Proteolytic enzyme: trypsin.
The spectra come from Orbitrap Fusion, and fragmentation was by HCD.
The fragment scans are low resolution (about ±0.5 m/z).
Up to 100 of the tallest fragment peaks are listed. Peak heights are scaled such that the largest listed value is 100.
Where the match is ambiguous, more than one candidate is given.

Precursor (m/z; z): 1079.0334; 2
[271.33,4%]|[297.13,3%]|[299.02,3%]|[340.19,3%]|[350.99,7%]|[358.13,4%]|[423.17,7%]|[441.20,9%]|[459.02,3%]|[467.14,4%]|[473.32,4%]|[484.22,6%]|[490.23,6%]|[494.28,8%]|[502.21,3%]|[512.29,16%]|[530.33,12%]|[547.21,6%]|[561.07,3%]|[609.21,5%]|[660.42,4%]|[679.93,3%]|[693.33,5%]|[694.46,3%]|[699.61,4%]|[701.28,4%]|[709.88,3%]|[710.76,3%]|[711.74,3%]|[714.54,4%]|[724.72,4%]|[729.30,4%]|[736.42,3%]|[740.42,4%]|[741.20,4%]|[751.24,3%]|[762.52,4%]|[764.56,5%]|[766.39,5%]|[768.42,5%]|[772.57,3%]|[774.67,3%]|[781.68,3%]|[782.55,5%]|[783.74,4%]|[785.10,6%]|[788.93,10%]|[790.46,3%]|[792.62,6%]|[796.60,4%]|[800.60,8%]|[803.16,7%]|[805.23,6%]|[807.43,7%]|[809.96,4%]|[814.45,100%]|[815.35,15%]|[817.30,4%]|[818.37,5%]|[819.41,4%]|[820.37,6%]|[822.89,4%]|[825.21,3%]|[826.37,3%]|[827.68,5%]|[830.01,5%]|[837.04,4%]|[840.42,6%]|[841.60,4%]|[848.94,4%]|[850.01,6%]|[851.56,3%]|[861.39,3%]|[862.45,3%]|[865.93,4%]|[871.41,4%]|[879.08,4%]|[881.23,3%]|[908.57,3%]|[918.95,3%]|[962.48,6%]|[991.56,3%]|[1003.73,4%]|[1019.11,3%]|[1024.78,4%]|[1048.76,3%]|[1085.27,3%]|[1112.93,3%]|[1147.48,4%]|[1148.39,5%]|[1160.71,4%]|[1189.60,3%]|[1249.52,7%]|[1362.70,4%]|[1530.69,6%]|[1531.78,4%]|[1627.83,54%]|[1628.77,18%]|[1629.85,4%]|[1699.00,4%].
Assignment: AAGSATAPPALTEGTSNLGPMSR (99%)
Formula: C89H149N27O33S | Mass error: -0.4 ppm | Cleavages seen: 10 of 22 | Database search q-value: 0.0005 | Measured neutral mass: 2156.052 Da | Residues whose order the peaks leave open: A1-A5, T6-A7, P9-A10, T12-G14, S16-N17, P20-R23
Fragment matches:
ion	m/z
b(5)-18	340.19
b(5)	358.13
b(6)-18	441.20
y(4)	490.23
a(7)	502.21
b(7)-18	512.29
b(7)	530.33
y(5)	547.21
b(8)-18	609.21
y(6)	660.42
y(16)^2	814.45
y(8)	861.39
b(11)	908.57
y(9)	962.48
b(12)-18	991.56
y(12)	1249.52
y(13)	1362.70
y(15)	1530.69
y(15) iso1	1531.78
y(16)	1627.83
y(16) iso1	1628.77